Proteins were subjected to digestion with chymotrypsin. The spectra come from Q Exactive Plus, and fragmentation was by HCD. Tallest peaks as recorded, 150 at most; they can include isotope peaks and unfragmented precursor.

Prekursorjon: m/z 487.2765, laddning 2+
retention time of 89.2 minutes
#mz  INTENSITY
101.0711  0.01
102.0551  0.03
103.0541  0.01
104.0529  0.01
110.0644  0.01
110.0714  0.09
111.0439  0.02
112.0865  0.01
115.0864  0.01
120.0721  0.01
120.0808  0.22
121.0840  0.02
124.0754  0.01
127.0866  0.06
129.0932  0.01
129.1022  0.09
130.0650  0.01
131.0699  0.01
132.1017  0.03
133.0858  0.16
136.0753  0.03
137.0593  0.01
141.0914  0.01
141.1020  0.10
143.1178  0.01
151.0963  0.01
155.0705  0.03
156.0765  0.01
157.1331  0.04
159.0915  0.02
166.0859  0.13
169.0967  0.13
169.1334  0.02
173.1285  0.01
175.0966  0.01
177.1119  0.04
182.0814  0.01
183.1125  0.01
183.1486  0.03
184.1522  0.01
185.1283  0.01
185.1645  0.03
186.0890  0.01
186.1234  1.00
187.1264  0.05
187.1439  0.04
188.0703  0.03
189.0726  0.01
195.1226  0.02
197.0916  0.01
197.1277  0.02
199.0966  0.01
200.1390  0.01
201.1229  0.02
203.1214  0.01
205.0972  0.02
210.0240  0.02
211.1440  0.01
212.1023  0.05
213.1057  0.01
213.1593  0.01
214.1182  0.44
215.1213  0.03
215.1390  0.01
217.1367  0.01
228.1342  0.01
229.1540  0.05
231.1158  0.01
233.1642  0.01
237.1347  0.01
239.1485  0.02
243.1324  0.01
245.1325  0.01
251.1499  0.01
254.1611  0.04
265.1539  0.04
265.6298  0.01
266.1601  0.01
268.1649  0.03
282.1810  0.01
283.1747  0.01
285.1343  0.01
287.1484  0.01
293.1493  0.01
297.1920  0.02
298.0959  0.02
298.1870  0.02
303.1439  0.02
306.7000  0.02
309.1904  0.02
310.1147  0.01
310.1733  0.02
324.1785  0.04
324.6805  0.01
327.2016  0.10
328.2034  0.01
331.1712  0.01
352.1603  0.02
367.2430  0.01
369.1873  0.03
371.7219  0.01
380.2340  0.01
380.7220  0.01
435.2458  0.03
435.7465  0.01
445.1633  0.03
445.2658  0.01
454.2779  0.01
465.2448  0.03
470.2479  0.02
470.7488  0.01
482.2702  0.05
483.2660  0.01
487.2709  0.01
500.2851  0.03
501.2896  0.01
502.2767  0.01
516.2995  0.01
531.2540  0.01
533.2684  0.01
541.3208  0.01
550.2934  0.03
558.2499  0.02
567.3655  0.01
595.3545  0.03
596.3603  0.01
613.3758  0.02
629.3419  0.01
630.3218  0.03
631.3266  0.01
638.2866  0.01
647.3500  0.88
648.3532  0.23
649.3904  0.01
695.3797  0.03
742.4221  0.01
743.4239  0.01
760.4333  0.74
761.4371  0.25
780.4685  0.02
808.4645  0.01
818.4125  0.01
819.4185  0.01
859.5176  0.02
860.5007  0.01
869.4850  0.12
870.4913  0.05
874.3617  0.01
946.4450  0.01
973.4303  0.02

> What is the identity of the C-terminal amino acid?
Phenylalanine (F).

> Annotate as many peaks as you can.
186.1234: a2 | 647.3500: y5 | 760.4333: y6 | 214.1182: b2 | 761.4371: y6 isotope | 648.3532: y5 isotope | 120.0808: immonium F | 166.0859: y1 | 327.2016: b3 | 482.2702: LPRD internal | 187.1264: a2 isotope | 324.1785: y5++ | 254.1611: PR internal | 369.1873: PRD internal | 183.1486: LP-CO internal | 630.3218: y5-NH3 | 550.2934: y4 | 185.1645: VL-CO internal | 695.3797: b6 | 215.1213: b2 isotope | 309.1904: b3-H2O | 310.1733: b3-NH3 | 121.0840: immonium F isotope | 780.4685: a7 | 380.7220: y6++ | 808.4645: b7 | 197.0916: b2-NH3 | 629.3419: y5-H2O | 324.6805: y5++ isotope | 742.4221: y6-H2O | 533.2684: y4-NH3 | 367.2430: LPR internal | 184.1522: LP-CO internal isotope | 328.2034: b3 isotope | 112.0865: immonium R-NH3 | 211.1440: LP internal | 631.3266: y5-NH3 isotope | 213.1593: VL internal

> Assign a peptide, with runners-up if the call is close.
NVLPRDLF [0.99]